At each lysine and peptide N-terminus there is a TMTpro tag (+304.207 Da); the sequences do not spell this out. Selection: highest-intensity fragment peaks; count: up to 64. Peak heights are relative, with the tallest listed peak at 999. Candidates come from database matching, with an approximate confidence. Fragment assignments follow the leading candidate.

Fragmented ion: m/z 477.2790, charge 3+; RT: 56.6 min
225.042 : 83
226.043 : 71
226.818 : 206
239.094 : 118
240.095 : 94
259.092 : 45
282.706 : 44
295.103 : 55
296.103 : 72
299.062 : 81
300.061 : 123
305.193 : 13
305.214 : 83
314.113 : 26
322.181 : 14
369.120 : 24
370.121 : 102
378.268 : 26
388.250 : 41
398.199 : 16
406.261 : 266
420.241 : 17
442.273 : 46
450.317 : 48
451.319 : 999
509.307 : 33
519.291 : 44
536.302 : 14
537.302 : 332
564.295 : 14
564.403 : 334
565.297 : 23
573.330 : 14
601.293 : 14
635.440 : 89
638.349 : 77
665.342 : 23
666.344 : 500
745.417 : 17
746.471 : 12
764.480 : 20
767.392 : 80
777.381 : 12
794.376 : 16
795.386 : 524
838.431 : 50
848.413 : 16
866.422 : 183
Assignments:
- int. EE, 259.092
- y2^2, 282.706
- intact tag, 305.214
- a1, 378.268
- b1, 406.261
- y1, 451.319
- a2, 509.307
- b2-H2O, 519.291
- b2, 537.302
- y2, 564.403
- y3, 635.440
- a3, 638.349
- b3, 666.344
- y4-H2O, 746.471
- y4, 764.480
- a4, 767.392
- b4-H2O, 777.381
- b4, 795.386
- a5, 838.431
- b5-H2O, 848.413
- b5, 866.422
Best candidate: TMEEALK, confident, 99%
PTMs: only the fixed ones
Calculated monoisotopic mass: 1428.8143 Da
Error: +0.6 ppm
Share of listed intensity explained: 73%
Cleavages seen: 6 of 6
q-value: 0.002
Protein: Peptidase, M16 family (Bd1078, Q6MNZ4)
Position in protein: 361-367
Protein's organism: Bdellovibrio bacteriovorus
Precursor neutral mass: 1428.815 Da
Stretches of unproven order: none

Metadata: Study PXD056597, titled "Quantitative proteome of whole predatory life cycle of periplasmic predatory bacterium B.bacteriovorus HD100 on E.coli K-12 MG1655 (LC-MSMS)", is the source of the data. Origin (species): Bdellovibrio bacteriovorus HD100. Experimental condition: strain: HD100 and K-12 MG1655; material: cell pellet; genotype: wild type; medium: Ca/HEPES buffer. Protease used: trypsin. MS/MS acquired on Orbitrap Fusion Lumos.